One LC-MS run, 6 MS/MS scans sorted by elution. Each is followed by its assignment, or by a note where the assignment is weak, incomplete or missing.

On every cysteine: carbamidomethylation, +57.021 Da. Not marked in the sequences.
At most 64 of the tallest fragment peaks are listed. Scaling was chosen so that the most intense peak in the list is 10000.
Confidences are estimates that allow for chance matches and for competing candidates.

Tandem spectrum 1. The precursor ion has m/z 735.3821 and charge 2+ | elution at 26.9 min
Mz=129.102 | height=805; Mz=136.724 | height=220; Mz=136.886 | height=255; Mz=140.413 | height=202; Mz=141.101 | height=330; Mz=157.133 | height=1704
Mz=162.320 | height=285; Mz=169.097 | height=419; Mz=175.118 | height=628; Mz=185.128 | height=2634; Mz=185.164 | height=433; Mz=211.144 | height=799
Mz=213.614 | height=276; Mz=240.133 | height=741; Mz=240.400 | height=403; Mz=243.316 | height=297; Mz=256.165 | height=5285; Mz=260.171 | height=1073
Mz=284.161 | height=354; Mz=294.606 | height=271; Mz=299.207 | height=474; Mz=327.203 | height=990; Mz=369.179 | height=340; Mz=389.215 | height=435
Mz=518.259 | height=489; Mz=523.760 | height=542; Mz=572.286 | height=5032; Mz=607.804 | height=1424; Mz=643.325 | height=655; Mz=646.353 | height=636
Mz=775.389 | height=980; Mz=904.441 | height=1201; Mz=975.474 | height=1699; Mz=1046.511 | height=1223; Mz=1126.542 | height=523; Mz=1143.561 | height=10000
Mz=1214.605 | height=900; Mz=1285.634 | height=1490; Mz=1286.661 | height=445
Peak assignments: 175.12 y1, 389.22 y3, 518.26 y4, 646.35 y5, 775.39 y6, 904.44 y7, 975.47 y8, 1046.51 y9, 523.76 y9²⁺, 1143.56 y10, 572.29 y10²⁺, 1214.61 y11, 607.80 y11²⁺, 1285.63 y12, 643.33 y12²⁺, 185.13 b2, 256.17 b3, 327.20 b4, 1126.54 y10-NH3, 157.13 a2, 299.21 a4, 141.10 int. AP-CO, 169.10 int. AP, 240.13 int. AAP, 369.18 int. PAAE
Peptide call: ALAAPAAEEKEE[+14.0157]AR
ID confidence: likely
Also possible: ALAAPAAEEKEEAR[+14.0157] (unlikely)
The site of the modification is ambiguous.

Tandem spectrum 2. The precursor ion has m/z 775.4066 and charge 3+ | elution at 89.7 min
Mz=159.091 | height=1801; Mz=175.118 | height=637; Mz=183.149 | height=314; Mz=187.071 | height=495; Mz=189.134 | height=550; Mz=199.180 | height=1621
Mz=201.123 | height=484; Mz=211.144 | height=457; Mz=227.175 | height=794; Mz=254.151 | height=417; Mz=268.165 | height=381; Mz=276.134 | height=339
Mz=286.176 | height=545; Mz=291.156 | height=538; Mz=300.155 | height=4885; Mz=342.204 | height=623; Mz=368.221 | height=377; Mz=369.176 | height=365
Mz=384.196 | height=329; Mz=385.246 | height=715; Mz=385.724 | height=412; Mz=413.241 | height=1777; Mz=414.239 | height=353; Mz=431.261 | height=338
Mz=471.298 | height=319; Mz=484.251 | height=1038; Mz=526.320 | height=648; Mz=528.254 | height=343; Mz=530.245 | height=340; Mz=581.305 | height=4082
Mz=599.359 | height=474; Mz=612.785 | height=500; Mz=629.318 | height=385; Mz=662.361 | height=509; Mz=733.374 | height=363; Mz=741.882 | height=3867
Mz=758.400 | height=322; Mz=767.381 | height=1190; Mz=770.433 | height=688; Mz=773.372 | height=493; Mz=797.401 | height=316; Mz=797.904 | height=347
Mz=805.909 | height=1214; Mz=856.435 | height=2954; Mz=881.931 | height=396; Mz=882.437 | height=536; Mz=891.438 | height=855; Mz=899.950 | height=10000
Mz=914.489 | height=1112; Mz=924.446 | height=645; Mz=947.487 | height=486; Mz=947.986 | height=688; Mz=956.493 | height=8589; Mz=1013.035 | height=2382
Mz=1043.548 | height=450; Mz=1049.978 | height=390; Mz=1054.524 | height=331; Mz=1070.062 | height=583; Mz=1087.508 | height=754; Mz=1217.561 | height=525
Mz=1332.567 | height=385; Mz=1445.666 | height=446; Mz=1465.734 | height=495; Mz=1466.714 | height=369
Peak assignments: 175.12 y1, 431.26 y3, 770.43 y6, 385.72 y6²⁺, 914.49 y8, 1043.55 y9, 741.88 y13²⁺, 805.91 y14²⁺, 856.44 y15²⁺, 899.95 y16²⁺, 956.49 y17²⁺, 1013.04 y18²⁺, 187.07 b2, 300.16 b3, 413.24 b4, 526.32 b5, 947.49 b18²⁺, 414.24 y3-NH3, 1465.73 y13-NH3, 733.37 y13-NH3²⁺, 797.40 y14-NH3²⁺, 891.44 y16-NH3²⁺, 947.99 y17-NH3²⁺, 385.25 a4, 183.15 int. PL-CO, 199.18 int. LL-CO, 201.12 int. LS, 211.14 int. PL, 227.18 int. LL, 342.20 int. DLL, 797.90 y14-NH3²⁺ M+1
Peptide call: ADLLLSTQPGREEGSPLELE[+14.0157]R
ID confidence: likely
Also possible: ADLLLSTQPGREEGSPLELER[+14.0157] (unlikely)
The site of the modification is ambiguous.

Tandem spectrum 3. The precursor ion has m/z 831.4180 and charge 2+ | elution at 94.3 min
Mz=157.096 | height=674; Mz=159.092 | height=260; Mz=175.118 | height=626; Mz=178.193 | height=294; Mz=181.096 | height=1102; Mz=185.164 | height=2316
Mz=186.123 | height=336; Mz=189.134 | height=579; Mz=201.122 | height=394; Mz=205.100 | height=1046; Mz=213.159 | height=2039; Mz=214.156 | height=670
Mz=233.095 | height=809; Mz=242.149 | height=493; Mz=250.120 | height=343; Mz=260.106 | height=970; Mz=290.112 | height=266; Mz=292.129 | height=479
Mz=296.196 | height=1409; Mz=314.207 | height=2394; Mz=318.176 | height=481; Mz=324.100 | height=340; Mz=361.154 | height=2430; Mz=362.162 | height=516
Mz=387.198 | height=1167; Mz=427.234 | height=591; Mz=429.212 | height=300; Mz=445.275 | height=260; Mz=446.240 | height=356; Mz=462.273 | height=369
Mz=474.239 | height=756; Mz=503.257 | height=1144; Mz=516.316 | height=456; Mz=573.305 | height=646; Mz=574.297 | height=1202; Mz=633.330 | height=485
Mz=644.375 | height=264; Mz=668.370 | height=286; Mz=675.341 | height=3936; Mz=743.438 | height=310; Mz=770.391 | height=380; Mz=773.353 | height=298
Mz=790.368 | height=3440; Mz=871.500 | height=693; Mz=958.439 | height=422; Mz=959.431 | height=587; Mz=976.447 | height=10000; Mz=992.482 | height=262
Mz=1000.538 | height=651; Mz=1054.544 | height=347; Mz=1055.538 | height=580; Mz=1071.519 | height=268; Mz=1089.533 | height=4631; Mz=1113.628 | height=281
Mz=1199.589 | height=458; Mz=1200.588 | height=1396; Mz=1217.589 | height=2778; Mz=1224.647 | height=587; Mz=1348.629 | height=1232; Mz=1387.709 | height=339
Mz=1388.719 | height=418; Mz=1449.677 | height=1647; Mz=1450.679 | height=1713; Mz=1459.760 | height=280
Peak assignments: 175.12 y1, 318.18 y2, 446.24 y3, 503.26 y4, 574.30 y5, 675.34 y6, 790.37 y7, 976.45 y8, 1089.53 y9, 1217.59 y10, 1348.63 y11, 1449.68 y12, 213.16 b2, 314.21 b3, 573.31 b5, 429.21 y3-NH3, 958.44 y8-H2O, 296.20 b3-H2O, 427.23 b4-H2O, 1071.52 b9-NH3, 185.16 a2, 201.12 int. VT, 205.10 int. TM-CO, 214.16 int. QI-CO, 233.10 int. TM, 242.15 int. QI, 260.11 int. MQ, 361.15 int. TMQ, 474.24 int. TMQI, 159.09 W immonium, 1450.68 y12 M+1
Peptide call: LVTMQIWDTAGQE[+14.0157]R
ID confidence: likely
Also possible: LVTMQIWDTAGQER[+14.0157] (unlikely)
The site of the modification is ambiguous.

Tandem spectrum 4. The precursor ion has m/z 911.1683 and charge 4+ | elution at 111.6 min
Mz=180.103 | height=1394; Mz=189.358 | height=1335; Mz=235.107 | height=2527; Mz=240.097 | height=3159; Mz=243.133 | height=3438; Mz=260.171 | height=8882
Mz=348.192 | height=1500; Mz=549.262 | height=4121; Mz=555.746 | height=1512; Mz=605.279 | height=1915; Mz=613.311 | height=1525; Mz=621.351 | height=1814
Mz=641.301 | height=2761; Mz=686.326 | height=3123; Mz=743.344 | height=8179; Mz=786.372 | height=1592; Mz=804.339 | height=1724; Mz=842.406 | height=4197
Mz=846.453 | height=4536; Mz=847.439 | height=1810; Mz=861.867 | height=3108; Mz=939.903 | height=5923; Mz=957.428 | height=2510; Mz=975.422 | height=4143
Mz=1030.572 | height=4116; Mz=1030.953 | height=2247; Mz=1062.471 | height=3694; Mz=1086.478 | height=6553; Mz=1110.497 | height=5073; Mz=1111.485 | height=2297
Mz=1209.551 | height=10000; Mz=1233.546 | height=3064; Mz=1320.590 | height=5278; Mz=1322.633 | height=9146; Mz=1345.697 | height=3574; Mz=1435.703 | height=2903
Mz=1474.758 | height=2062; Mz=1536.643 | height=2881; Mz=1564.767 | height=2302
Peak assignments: 260.17 y2, 549.26 y5, 686.33 y6, 743.34 y7, 842.41 y8, 957.43 y9, 1086.48 y10, 1233.55 y11, 1320.59 y12, 1536.64 y14, 804.34 y15²⁺, 861.87 y16²⁺, 939.90 y18²⁺, 975.42 y19²⁺, 641.30 b5, 1110.50 b10, 555.75 b10²⁺, 1209.55 b11, 605.28 b11²⁺, 1322.63 b12, 1435.70 b13, 1564.77 b14, 1030.95 y20-NH3²⁺, 613.31 a5, 235.11 int. SF, 243.13 int. LE
Peptide call: FLNEHPGGEEVLLEQAGVDASESFEDVGHSSDAR[+14.0157]
ID confidence: likely
Also possible: FLNEHPGGEEVLLEQAGVDASESFEDVGHSSD[+14.0157]AR (unlikely)
The site of the modification is ambiguous.

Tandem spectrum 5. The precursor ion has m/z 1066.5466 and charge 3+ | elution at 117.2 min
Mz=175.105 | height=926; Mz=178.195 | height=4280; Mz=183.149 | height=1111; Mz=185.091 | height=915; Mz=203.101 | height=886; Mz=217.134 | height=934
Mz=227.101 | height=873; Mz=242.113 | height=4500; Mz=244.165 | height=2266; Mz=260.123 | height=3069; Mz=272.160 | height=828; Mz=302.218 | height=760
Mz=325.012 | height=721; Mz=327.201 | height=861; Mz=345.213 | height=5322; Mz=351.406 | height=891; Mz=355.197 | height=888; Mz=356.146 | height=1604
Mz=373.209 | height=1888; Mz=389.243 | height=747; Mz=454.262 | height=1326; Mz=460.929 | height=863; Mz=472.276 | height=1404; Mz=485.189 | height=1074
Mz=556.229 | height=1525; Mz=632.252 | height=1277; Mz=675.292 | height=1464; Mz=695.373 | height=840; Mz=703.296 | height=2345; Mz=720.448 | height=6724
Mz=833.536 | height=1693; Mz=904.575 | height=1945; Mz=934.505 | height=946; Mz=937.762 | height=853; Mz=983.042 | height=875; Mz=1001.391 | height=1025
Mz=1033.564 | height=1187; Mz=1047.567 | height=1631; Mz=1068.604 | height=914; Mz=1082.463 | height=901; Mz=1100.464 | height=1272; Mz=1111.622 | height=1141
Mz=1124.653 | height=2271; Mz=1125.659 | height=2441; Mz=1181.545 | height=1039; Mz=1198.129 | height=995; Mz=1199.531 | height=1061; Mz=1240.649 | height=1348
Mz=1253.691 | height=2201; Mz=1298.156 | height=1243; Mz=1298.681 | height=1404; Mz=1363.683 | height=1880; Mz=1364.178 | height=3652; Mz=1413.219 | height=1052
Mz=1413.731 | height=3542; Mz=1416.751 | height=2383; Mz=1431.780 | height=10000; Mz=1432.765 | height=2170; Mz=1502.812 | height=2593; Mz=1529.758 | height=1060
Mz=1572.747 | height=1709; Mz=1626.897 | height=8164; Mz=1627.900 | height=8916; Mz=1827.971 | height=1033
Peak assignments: 302.22 y2, 720.45 y6, 833.54 y7, 904.58 y8, 1124.65 y10, 1253.69 y11, 1416.75 y12, 1626.90 y14, 1240.65 y23²⁺, 1298.16 y24²⁺, 1363.68 y25²⁺, 1413.22 y26²⁺, 203.10 b2, 260.12 b3, 373.21 b4, 472.28 b5, 185.09 b2-H2O, 242.11 b3-H2O, 355.20 b4-H2O, 454.26 b5-H2O, 175.11 a2, 345.21 a4, 272.16 int. TGI, 1125.66 y10 M+1, 1364.18 y25²⁺ M+1, 1627.90 y14 M+1
Peptide call: TTGIVMDSGDGVTHTVPIYEGYALPHAILR[+14.0157]
ID confidence: possible
Also possible: none in contention

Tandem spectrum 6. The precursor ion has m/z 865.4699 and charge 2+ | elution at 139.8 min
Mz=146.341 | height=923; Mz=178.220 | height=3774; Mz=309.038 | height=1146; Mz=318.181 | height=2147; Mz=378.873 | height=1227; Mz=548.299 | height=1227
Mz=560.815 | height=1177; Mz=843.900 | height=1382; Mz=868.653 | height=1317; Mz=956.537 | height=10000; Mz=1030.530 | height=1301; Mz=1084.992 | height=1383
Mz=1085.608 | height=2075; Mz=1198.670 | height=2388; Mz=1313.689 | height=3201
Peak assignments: 956.54 y8, 1198.67 y10, 1313.69 y11, 318.18 b3
Peptide call: AVFVDLEPTVIDE[+14.0157]IR
ID confidence: unlikely
Also possible: AVFVDLEPTVID[+14.0157]EIR (unlikely); AVFVDLEPTVIDEIR[+14.0157] (unlikely)
The site of the modification is ambiguous.

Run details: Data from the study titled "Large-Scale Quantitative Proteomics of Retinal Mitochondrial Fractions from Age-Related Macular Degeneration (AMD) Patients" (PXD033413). The sample was prepared from Homo sapiens. The sample: material: retinal pigment epithelium, organelle-enriched fraction; clinical group: early AMD (Minnesota Grading System stage 2). The digesting enzyme was trypsin. Which instrument? Orbitrap Fusion Lumos.